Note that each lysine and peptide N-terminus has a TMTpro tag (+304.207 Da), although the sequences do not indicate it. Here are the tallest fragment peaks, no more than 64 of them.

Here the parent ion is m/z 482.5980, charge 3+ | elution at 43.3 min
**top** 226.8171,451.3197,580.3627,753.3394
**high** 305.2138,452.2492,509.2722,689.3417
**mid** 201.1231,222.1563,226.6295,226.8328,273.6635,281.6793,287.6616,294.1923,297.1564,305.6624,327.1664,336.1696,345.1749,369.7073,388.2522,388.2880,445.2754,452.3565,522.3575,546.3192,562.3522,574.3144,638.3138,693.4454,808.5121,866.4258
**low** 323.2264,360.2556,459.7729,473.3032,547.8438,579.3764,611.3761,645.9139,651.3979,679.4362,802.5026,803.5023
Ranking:
1. M[Oxidation]GEDLEK, very high
Chemical formula: C49[13C]14H106N10[15N]4O21S
Theoretical neutral mass: 1444.7729 Da
Matched intensity: 59%
Bond coverage: 6 of 6
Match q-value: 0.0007
Peaks accounted for: 451.3197 y1, 580.3627 y2, 693.4454 y3, 452.2492 b1, 509.2722 b2, 638.3138 b3, 753.3394 b4, 866.4258 b5, 562.3522 y2-18, 281.6793 y2-18(2+), 445.2754 b2-64, 574.3144 b3-64, 689.3417 b4-64, 305.2138 tag ion

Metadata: The sample analysed here came from Bdellovibrio bacteriovorus HD100. Cell pellets boiled in SDS/DTT, SP3 cleanup, trypsin digestion, TMTpro 18-plex labelling with pooled reference, high-pH reversed-phase prefractionation into 9 pools, nano-LC C18 DDA on Orbitrap with HCD. Recorded for this sample: strain: HD100 and K-12 MG1655; material: cell pellet; genotype: wild type; medium: Ca/HEPES buffer. The enzyme used for digestion was trypsin. Analysis was carried out on Orbitrap Fusion Lumos.